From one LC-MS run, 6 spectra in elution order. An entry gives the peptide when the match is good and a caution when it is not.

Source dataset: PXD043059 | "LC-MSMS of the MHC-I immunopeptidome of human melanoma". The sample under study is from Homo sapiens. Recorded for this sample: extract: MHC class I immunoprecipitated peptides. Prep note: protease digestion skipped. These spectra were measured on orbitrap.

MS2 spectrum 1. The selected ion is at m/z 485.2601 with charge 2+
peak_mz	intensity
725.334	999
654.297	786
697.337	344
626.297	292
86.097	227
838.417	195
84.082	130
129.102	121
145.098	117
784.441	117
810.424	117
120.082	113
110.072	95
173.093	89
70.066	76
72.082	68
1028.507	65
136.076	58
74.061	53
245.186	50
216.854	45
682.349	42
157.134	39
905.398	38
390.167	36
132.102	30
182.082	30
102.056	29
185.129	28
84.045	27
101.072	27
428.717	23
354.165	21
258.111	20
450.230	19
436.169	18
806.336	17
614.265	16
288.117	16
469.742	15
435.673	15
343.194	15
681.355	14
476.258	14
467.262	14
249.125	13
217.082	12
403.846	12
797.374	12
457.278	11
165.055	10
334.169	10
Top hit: SERSGHALI, favoured
Peak identities: imm E-H2O (84.045), imm L/I (86.097), imm E (102.056), imm H (110.072), y1 (132.102), internal AL-CO (157.134), internal AL (185.129), b2 (217.082), y2 (245.186), b7-H2O++ (354.165), precursor-H2O++ (476.258), a6 (626.297), b6 (654.297), a7 (697.337), b7 (725.334), a8 (810.424), b8 (838.417)

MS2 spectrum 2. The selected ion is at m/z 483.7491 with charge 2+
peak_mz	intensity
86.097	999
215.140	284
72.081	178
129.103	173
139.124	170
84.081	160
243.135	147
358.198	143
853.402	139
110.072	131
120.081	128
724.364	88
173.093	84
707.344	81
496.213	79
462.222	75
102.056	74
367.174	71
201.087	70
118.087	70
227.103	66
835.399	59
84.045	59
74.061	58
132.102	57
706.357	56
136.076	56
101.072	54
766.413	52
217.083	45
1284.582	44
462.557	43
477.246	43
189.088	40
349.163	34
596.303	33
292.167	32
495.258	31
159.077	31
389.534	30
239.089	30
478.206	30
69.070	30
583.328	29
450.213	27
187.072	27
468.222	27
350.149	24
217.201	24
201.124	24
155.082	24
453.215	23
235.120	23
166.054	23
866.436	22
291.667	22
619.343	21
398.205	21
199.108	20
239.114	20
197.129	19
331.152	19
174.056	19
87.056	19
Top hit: IEQTHPEI, secure
Peak identities: imm T (74.061), imm E-H2O (84.045), imm L/I (86.097), imm Q (101.072), imm E (102.056), imm H (110.072), y1 (132.102), internal PE-CO (199.108), a2 (215.140), internal PE (227.103), internal HP (235.120), internal TH (239.114), b2 (243.135), internal QTH-H2O (349.163), y3 (358.198), internal QTH (367.174), y4-H2O (477.246), y4 (495.258), internal EQTH (496.213), y5 (596.303), b6 (706.357), y6-NH3 (707.344), y6 (724.364), b7 (835.399), y7 (853.402)

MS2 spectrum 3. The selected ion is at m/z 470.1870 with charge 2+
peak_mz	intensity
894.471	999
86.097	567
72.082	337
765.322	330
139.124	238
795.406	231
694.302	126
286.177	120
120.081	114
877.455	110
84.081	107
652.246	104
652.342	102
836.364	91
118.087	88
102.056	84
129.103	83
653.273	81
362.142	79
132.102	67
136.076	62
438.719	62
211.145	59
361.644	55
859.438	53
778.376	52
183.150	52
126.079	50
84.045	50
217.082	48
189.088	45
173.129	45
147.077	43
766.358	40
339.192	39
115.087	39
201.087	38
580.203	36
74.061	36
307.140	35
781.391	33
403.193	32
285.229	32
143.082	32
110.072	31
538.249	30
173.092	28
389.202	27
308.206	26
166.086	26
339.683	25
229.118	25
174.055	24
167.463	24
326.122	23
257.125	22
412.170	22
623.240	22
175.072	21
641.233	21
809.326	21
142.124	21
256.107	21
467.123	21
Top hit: none found

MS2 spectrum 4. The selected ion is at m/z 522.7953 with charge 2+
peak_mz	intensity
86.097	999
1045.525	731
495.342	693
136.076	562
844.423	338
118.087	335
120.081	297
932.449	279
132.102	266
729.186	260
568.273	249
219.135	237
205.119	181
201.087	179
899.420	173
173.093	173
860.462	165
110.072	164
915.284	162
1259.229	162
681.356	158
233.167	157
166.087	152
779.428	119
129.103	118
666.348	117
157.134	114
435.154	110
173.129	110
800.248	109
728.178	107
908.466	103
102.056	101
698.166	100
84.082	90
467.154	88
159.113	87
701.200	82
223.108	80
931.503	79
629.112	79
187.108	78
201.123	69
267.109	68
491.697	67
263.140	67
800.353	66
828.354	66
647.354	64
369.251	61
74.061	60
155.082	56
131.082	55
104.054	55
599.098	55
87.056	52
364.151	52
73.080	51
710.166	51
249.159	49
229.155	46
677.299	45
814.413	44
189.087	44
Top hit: IANVERVPF, favoured
Peak identities: imm L/I (86.097), imm N (87.056), imm E (102.056), imm F (120.081), a2 (157.134), y1 (166.087), y2 (263.140), y5 (647.354), y7 (860.462), y8 (931.503)

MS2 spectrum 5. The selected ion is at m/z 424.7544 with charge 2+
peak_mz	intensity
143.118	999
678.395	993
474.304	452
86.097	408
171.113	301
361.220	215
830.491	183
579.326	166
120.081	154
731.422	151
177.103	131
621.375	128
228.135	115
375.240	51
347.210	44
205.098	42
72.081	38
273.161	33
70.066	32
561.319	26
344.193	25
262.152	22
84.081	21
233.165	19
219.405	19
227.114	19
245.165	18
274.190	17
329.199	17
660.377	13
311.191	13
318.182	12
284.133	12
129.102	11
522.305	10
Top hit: GLGFISRV, probable
Peak identities: imm V (72.081), imm L/I (86.097), imm F (120.081), a2 (143.118), b2 (171.113), internal GF-CO (177.103), internal GF (205.098), b3 (228.135), y2 (274.190), y5++ (311.191), internal LGF (318.182), y3-NH3 (344.193), y3 (361.220), y4 (474.304), y5 (621.375), y6 (678.395), b7 (731.422)

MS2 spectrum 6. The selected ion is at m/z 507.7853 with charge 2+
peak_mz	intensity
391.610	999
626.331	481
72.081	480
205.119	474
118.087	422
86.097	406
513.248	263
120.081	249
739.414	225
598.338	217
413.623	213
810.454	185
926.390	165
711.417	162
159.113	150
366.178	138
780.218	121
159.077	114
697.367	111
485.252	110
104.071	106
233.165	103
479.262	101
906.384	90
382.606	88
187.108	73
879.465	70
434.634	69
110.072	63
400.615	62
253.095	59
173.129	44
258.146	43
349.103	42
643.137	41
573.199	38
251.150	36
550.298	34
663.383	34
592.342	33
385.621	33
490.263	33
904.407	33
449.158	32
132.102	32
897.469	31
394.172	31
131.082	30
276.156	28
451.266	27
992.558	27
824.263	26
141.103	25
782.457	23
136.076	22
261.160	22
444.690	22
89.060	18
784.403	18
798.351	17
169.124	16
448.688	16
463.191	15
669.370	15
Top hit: FLDHIIASV, probable
Peak identities: imm V (72.081), imm L/I (86.097), imm H (110.072), y1 (118.087), imm F (120.081), internal AS-CO (131.082), internal AS (159.077), y2-H2O (187.108), y2 (205.119), a2 (233.165), internal HI (251.150), internal DH (253.095), y3-H2O (258.146), b2 (261.160), y3 (276.156), internal LDH (366.178), internal LDHI (479.262), a4 (485.252), b4 (513.248), a5 (598.338), b5 (626.331), a6 (711.417), b6 (739.414), a7 (782.457), b7 (810.454), b8-H2O (879.465)